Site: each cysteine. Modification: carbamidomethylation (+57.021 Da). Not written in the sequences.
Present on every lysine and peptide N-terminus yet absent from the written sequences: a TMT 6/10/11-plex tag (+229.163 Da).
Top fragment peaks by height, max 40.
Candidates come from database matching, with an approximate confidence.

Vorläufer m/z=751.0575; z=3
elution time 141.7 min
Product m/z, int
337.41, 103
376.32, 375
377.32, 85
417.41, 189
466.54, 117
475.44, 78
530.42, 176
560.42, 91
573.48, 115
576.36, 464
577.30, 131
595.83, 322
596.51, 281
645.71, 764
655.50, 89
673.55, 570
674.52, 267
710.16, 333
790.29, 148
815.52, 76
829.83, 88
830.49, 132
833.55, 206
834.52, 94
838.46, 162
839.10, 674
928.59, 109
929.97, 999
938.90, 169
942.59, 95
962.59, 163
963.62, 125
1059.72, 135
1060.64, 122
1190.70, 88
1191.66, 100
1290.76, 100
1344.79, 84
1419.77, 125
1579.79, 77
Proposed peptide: ICLDEAQMVECPTVK 0.99
Calculated monoisotopic mass: 2250.1464 Da | Precursor error: +1.9 ppm | Explained intensity: 63% | Cleavages seen: 9 of 14 | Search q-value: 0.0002 | Source protein: E3 ubiquitin-protein ligase SHPRH (SHPRH, Q149N8) | Taxon: Homo sapiens
Annotated peaks:
337.41	y4 2+
376.32	y1
377.32	y1 13C
417.41	y5 2+
466.54	b6 2+
475.44	y2
530.42	b7 2+
576.36	y3
577.30	y3 13C
595.83	b8 2+
645.71	b9 2+
655.50	y4-H2O
673.55	y4
674.52	y4 13C
710.16	b10 2+
790.29	b11 2+
815.52	y5-H2O
833.55	y5
834.52	y5 13C
838.46	b12 2+
938.90	b14 2+
962.59	y6
963.62	y6 13C
1059.72	b7
1190.70	b8

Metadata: The sample was obtained from Homo sapiens. Recorded for this sample: run type: fraction series; strain: Jurkat; material: cells; health: T-cell acute lymphoblastic leukemia cell line; time: 4 hours; tmt channels: vehicle (DMSO) x3, ALV1 1 µM, ALV2 1 µM; fraction: 16. Proteolysis: trypsin. Acquisition details: instrument Orbitrap Fusion Lumos, fragmentation CID. Fragment masses are of low resolution, good to about 0.5 m/z.